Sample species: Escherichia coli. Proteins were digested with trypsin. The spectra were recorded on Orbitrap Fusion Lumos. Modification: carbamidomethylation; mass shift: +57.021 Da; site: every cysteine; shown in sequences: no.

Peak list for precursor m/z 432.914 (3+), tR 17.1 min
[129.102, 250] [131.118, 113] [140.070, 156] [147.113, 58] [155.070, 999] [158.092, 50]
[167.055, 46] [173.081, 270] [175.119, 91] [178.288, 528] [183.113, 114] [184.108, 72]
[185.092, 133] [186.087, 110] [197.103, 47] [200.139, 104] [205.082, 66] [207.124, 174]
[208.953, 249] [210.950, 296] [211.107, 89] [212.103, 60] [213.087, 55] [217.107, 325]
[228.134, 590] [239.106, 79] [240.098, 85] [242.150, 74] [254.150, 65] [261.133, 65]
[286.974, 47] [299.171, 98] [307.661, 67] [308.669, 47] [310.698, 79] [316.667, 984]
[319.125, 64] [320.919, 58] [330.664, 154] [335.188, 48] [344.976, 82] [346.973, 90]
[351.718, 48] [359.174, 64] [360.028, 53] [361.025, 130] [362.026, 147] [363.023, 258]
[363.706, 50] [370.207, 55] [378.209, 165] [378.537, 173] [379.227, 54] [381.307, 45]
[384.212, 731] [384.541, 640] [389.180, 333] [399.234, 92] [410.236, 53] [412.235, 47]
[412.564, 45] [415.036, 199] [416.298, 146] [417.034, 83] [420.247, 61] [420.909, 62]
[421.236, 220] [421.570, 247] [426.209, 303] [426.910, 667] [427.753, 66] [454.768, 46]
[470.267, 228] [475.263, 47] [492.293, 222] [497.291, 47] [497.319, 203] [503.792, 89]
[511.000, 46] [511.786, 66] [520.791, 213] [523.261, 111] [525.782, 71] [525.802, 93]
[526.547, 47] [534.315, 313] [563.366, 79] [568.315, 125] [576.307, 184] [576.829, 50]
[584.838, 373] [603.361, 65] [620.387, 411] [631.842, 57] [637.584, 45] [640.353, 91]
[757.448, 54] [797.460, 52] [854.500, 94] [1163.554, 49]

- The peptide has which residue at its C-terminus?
  K, lysine.

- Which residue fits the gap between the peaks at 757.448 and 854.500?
  It works out to 97.052, which fits proline (P) (residue mass 97.053).

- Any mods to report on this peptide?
  Negative.

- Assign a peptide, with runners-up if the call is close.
  #1 QTGRPHGFLRK (99%)

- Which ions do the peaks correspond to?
  - y1, 147.113
- y3, 416.298
- y4, 563.366
- y5, 620.387
- y5(2+), 310.698
- y6, 757.448
- y6(2+), 379.227
- y7, 854.500
- y7(2+), 427.753
- y9(2+), 534.315
- y10(2+), 584.838
- y1-H2O, 129.102
- y3-NH3(2+), 200.139
- y5-NH3, 603.361
- y8-NH3(2+), 497.291
- y9-NH3(2+), 525.802
- b2-H2O, 212.103
- b2-NH3, 213.087
- b4-NH3, 426.209
- b5-NH3, 523.261
- b6-NH3(2+), 330.664
- b7-NH3(2+), 359.174
- precursor-H2O(3+), 426.910

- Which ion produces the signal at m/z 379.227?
  That peak, m/z 379.227, is y6(2+): the last 6 residues (HGFLRK), charge 2+.